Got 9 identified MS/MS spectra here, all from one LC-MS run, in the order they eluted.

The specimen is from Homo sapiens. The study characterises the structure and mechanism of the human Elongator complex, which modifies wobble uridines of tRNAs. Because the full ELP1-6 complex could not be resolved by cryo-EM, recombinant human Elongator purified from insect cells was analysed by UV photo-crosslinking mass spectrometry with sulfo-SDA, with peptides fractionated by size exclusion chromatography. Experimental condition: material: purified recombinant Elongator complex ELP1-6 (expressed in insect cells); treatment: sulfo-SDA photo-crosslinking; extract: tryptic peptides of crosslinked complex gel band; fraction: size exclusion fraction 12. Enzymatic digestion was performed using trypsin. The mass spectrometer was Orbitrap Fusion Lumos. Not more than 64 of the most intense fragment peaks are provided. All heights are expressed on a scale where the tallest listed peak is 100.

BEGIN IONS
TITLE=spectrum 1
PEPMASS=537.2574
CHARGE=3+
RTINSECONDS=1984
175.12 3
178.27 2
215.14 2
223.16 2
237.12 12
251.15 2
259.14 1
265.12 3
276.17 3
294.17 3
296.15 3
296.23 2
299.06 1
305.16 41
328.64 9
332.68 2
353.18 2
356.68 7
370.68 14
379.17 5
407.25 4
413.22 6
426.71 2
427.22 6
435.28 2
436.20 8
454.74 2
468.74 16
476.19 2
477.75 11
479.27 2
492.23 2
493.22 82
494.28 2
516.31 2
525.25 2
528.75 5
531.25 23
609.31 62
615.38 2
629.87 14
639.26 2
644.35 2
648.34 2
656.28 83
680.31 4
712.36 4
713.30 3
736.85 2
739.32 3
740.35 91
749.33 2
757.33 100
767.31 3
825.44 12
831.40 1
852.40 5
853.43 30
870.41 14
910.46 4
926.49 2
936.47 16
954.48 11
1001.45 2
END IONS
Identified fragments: 175.12: y1 | 215.14: int. LT | 223.16: int. HL-CO | 237.12: int. TY-CO | 251.15: int. HL | 259.14: y2-NH3 | 265.12: int. TY | 276.17: y2 | 294.17: b2 | 296.15: b5-H2O^2+ | 305.16: b5^2+ | 328.64: y5^2+ | 370.68: b6^2+ | 379.17: y6^2+ | 407.25: b3 | 426.71: y7-H2O^2+ | 427.22: b7^2+ | 436.20: y3 | 468.74: b8-H2O^2+ | 476.19: y4-NH3 | 477.75: b8^2+ | 492.23: y8-H2O^2+ | 493.22: y4 | 494.28: b4 | 531.25: p-H2O^3+ | 609.31: b5 | 639.26: y5-NH3 | 656.28: y5 | 712.36: a6 | 739.32: y6-H2O | 740.35: b6 | 757.33: y6 | 825.44: a7 | 852.40: y7-H2O | 853.43: b7 | 870.41: y7 | 926.49: a8 | 936.47: b8-H2O | 954.48: b8 | 1001.45: y8
Top candidate: RHLSDMLTYGC(+57.02)TR
Confidence: 0.99
Also possible: -
Formula: C66H108N22O21S2; Precursor mass error: +0.2 ppm; Bonds covered: 11 of 12; Protein match: Elongator complex protein 3 (ELP3, Q9H9T3); Precursor neutral mass: 1608.750 Da

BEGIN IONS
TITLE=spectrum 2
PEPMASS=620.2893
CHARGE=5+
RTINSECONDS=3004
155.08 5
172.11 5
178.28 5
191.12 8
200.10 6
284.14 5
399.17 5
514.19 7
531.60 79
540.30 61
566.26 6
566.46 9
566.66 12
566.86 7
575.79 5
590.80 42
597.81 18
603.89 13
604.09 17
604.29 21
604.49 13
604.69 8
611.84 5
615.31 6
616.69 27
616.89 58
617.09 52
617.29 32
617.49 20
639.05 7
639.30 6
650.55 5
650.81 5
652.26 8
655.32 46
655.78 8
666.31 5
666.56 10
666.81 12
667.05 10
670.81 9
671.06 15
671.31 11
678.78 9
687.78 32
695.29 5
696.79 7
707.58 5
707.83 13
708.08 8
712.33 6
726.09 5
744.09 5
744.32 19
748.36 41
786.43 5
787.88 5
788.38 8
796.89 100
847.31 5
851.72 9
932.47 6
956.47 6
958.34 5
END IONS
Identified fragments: 172.11: a2 | 200.10: b2 | 284.14: int. PW | 399.17: int. PWD | 514.19: int. PWDD | 531.60: y12^3+ | 540.30: y8^2+ | 566.26: y22^5+ | 566.46: y22^5+ iso1 | 566.66: y22^5+ iso2 | 566.86: y22^5+ iso3 | 597.81: y9^2+ | 616.69: p-H2O^5+ | 616.89: p-NH3^5+ | 617.09: p-NH3^5+ iso1 | 617.29: p-NH3^5+ iso2 | 617.49: p-NH3^5+ iso3 | 652.26: b11-H2O^2+ | 655.32: y10^2+ | 687.78: b12-H2O^2+ | 696.79: b12^2+ | 744.32: b13-H2O^2+ | 748.36: y11^2+ | 786.43: y6 | 787.88: y12-H2O^2+ | 788.38: y12-NH3^2+ | 796.89: y12^2+ | 932.47: y15^2+
Top candidate: QAAFQM(+15.99)QM(+15.99)HESALPWDDHRPQVTWR
Confidence: 0.85
Also possible: -
Formula: C135H197N41O40S2; Precursor mass error: +0.6 ppm; Bonds covered: 10 of 24; Protein match: Elongator complex protein 1 (ELP1, O95163); Precursor neutral mass: 3096.410 Da

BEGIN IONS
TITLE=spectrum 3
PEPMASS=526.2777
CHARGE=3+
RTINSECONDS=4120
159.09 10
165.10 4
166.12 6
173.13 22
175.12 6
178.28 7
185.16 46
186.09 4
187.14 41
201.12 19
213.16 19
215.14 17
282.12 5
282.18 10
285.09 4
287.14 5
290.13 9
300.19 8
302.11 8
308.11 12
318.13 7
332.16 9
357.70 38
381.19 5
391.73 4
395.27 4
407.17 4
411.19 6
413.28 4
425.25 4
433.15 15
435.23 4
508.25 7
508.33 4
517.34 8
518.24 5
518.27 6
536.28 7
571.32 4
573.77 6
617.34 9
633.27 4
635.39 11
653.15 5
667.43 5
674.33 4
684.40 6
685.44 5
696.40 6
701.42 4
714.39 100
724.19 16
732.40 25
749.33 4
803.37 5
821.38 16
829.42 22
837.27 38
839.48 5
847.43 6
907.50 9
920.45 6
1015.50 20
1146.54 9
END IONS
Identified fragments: 159.09: imm W | 173.13: int. SL-CO | 175.12: y1 | 185.16: a2 | 201.12: int. SL | 213.16: b2 | 282.18: b3-H2O | 290.13: int. MW-CO | 300.19: b3 | 302.11: int. WD | 318.13: int. MW | 332.16: int. SLM | 357.70: y6-H2O^2+ | 395.27: b4-H2O | 413.28: b4 | 433.15: int. MWD | 435.23: y3 | 508.25: y8-H2O^2+ | 518.24: int. SLMW | 518.27: y4-H2O | 536.28: y4 | 573.77: y9-H2O^2+ | 617.34: y5-H2O | 714.39: y6-H2O | 732.40: y6 | 829.42: y7-H2O | 847.43: y7 | 1015.50: y8-H2O | 1146.54: y9-H2O
Top candidate: IVSLMWDPVTPYR
Confidence: 0.99
Also possible: -
Formula: C74H113N17O19S; Precursor mass error: -0.4 ppm; Bonds covered: 8 of 12; Protein match: Elongator complex protein 1 (ELP1, O95163); Precursor neutral mass: 1575.811 Da

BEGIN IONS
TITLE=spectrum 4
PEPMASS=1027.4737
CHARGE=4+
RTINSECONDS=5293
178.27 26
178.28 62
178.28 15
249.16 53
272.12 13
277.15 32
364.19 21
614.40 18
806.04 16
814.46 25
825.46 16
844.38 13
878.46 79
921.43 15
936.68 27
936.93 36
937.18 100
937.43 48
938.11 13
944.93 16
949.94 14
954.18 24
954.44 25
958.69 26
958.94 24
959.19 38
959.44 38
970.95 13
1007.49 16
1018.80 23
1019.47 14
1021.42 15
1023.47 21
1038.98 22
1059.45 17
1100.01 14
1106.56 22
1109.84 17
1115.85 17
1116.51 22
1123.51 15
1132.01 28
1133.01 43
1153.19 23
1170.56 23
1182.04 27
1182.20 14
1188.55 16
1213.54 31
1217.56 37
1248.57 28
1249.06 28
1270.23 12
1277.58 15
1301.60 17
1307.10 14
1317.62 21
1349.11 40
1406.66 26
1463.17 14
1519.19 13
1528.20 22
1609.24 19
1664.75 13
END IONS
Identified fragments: 249.16: a2 | 272.12: int. SPS | 277.15: b2 | 364.19: b3 | 814.46: y8-CH4SO | 878.46: y8 | 936.68: y32^4+ | 936.93: y32^4+ iso1 | 937.18: y32^4+ iso2 | 937.43: y32^4+ iso3 | 1007.49: y9 | 1038.98: y17^2+ | 1100.01: y19-CH4SO^2+ | 1106.56: y10-CH4SO | 1132.01: y19^2+ | 1170.56: y10 | 1213.54: y20^2+ | 1248.57: y32^3+ | 1249.06: y21^2+ | 1277.58: y33^3+ | 1301.60: y11 | 1349.11: y23^2+ | 1463.17: y25^2+
Top candidate: LYSPSSQQYQDISIAYGEHLMQEHMYEPAGLM(+15.99)FAR
Confidence: 0.90
Also possible: -
Formula: C182H268N46O57S3; Precursor mass error: +0.2 ppm; Bonds covered: 12 of 34; Protein match: Elongator complex protein 1 (ELP1, O95163); Precursor neutral mass: 4105.866 Da

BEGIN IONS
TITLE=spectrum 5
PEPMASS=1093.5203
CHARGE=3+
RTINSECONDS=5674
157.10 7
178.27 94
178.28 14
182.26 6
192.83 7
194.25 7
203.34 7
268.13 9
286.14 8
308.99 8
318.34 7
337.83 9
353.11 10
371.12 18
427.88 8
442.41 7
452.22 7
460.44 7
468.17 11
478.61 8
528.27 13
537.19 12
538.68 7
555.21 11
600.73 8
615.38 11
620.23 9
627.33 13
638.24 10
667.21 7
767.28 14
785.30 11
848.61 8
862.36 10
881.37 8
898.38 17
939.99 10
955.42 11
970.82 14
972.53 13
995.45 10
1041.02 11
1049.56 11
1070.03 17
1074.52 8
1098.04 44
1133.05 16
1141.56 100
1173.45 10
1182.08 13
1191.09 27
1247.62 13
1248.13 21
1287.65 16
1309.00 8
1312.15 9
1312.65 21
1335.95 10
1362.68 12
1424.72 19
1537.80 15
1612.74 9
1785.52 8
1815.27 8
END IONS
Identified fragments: 268.13: int. PST-H2O | 286.14: int. PST | 353.11: b4-H2O | 371.12: b4 | 468.17: b5 | 528.27: int. PSTEL | 537.19: b6-H2O | 555.21: b6 | 615.38: y5 | 627.33: int. PSTELV | 638.24: b7-H2O | 767.28: b8-H2O | 785.30: b8 | 898.38: b9 | 939.99: y15^2+ | 972.53: y8 | 1041.02: y17^2+ | 1098.04: y19^2+ | 1133.05: y20-NH3^2+ | 1141.56: y20^2+ | 1182.08: y21-H2O^2+ | 1191.09: y21^2+ | 1247.62: y22^2+ | 1248.13: y22^2+ iso1 | 1287.65: y10 | 1312.15: y23^2+ | 1312.65: y23^2+ iso1 | 1362.68: y24^2+ | 1424.72: y11 | 1537.80: y12
Top candidate: (-17.03)-QDGSPSTELVSGGSDNQVIHWEIEDNQLLK
Confidence: 0.99
Also possible: -
Formula: C140H216N38O53; Precursor mass error: +0.5 ppm; Bonds covered: 15 of 29; Protein match: Elongator complex protein 2 (ELP2, Q6IA86); Precursor neutral mass: 3277.539 Da

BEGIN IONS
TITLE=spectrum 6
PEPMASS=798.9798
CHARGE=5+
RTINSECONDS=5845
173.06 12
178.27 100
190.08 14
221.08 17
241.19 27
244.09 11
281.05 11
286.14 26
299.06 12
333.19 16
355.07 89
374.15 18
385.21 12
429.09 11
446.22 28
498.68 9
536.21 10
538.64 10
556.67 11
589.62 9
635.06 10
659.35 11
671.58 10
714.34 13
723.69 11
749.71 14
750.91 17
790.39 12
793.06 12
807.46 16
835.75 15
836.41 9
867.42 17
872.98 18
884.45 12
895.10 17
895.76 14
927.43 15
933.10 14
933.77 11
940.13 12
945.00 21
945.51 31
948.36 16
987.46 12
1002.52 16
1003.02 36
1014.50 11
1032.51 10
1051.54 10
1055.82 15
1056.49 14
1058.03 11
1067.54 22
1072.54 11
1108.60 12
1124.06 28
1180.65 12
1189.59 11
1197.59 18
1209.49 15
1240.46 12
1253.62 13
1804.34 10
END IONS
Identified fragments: 286.14: b3 | 333.19: y2 | 385.21: b4 | 538.64: y14^3+ | 714.34: b8 | 749.71: y20^3+ | 750.91: y13^2+ | 807.46: y14^2+ | 867.42: b10-NH3 | 872.98: y15^2+ | 884.45: b10 | 933.10: y24^3+ | 945.00: y17^2+ | 945.51: y17^2+ iso1 | 987.46: y25^3+ | 1002.52: y18^2+ | 1003.02: y18^2+ iso1 | 1058.03: y19-H2O^2+ | 1108.60: y9 | 1124.06: y20^2+ | 1197.59: y21^2+
Top candidate: VGEVGGNTLGFYDC(+57.02)QFNEDGSMIIAHAFHGALHLWK
Confidence: 0.90
Also possible: -
Formula: C180H260N48O52S2; Precursor mass error: +0.2 ppm; Bonds covered: 15 of 35; Protein match: Elongator complex protein 2 (ELP2, Q6IA86); Precursor neutral mass: 3989.863 Da

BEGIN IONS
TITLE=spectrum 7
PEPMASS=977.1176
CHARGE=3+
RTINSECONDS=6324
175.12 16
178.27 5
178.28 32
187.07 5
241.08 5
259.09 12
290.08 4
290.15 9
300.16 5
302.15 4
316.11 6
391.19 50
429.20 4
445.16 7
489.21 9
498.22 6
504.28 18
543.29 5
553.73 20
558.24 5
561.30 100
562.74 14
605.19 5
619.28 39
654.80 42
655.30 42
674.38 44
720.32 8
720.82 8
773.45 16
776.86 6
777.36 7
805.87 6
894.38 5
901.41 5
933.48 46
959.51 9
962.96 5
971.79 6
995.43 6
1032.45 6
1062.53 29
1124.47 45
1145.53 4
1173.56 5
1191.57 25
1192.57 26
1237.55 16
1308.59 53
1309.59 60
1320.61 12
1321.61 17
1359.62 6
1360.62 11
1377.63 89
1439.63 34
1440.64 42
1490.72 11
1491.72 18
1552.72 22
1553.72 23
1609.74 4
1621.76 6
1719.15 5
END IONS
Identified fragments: 175.12: y1 | 187.07: int. GE | 241.08: int. EE-H2O | 259.09: int. EE | 290.08: int. EC(+57.02) | 290.15: y2 | 300.16: int. IGE | 302.15: int. MIG | 316.11: int. GEE | 391.19: y3 | 429.20: int. IGEE | 445.16: int. GEEE | 504.28: y4 | 543.29: y5-H2O | 561.30: y5 | 674.38: y6 | 773.45: y7 | 894.38: b7 | 933.48: y8 | 995.43: b8 | 1062.53: y9 | 1124.47: b9 | 1173.56: y10-H2O | 1191.57: y10 | 1192.57: y10 iso1 | 1237.55: b10 | 1308.59: b11 | 1309.59: b11 iso1 | 1320.61: y11 | 1321.61: y11 iso1 | 1359.62: y12-H2O | 1377.63: y12 | 1439.63: b12 | 1440.64: b12 iso1 | 1490.72: y13 | 1491.72: y13 iso1 | 1552.72: b13 | 1553.72: b13 iso1 | 1609.74: b14 | 1621.76: y14
Top candidate: FPYPC(+57.02)TQTELAMIGEEEC(+57.02)VLGLTDR
Confidence: 0.90
Also possible: PFYPC(+57.02)TQTELAMIGEEEC(+57.02)VLGLTDR 0.05
These differ by one swap of neighbours.
Formula: C126H197N31O43S3; Precursor mass error: -1.2 ppm; Bonds covered: 18 of 24; Protein match: Elongator complex protein 1 (ELP1, O95163); Precursor neutral mass: 2928.331 Da

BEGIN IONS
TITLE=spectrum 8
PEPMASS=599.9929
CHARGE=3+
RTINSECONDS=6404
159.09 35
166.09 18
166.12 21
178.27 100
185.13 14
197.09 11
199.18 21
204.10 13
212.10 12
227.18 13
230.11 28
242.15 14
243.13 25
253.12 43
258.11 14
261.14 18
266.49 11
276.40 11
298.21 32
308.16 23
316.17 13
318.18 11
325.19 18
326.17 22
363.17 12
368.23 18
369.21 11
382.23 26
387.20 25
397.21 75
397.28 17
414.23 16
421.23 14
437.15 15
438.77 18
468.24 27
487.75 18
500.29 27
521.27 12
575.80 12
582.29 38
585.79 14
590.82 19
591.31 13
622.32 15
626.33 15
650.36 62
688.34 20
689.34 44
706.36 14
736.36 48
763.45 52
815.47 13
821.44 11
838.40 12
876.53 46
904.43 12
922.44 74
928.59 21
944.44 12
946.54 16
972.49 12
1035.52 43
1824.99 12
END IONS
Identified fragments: 159.09: imm W | 298.21: int. AII | 316.17: y2-NH3 | 382.23: b7^2+ | 438.77: b8^2+ | 521.27: y4 | 622.32: y5 | 650.36: b6 | 736.36: y6 | 763.45: b7 | 876.53: b8 | 904.43: y7-H2O | 922.44: y7 | 1035.52: y8
Top candidate: KEHAAIILWNTTSWK
Confidence: 0.90
Also possible: -
Formula: C84H128N22O22; Precursor mass error: -0.3 ppm; Bonds covered: 6 of 14; Protein match: Elongator complex protein 2 (ELP2, Q6IA86); Precursor neutral mass: 1796.957 Da

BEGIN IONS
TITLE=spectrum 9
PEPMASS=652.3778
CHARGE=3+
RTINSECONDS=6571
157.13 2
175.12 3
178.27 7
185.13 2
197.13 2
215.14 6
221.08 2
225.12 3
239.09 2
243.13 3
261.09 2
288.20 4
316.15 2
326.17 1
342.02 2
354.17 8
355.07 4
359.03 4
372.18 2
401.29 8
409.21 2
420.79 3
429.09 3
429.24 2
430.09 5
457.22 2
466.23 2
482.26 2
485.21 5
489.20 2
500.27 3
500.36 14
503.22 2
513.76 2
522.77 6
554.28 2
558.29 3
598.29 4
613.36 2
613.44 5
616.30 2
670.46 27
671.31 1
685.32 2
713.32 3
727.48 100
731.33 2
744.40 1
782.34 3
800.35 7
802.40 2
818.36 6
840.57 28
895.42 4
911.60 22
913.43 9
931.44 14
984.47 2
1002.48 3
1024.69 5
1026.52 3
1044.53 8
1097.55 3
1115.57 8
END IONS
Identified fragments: 157.13: int. LA-CO | 175.12: y1 | 185.13: int. LA | 215.14: a2 | 225.12: b2-H2O | 243.13: b2 | 261.09: int. EM | 288.20: y2 | 316.15: int. LDS | 354.17: b3-H2O | 372.18: b3 | 401.29: y3 | 420.79: y8^2+ | 429.24: int. LDSL | 485.21: b4-H2O | 489.20: int. EMLD | 500.36: y4 | 503.22: b4 | 598.29: b5-H2O | 613.44: y5 | 616.30: b5 | 670.46: y6 | 713.32: b6-H2O | 727.48: y7 | 731.33: b6 | 800.35: b7-H2O | 818.36: b7 | 840.57: y8 | 911.60: y9 | 913.43: b8-H2O | 931.44: b8 | 1024.69: y10 | 1026.52: b9-H2O | 1044.53: b9 | 1097.55: b10-H2O | 1115.57: b10
Top candidate: ELEMLDSLLALGGLVLLR
Confidence: 0.99
Also possible: -
Formula: C88H155N21O26S; Precursor mass error: -2.9 ppm; Bonds covered: 16 of 17; Protein match: Isoform 1 of Elongator complex protein 5 (ELP5, Q8TE02-1); Precursor neutral mass: 1954.112 Da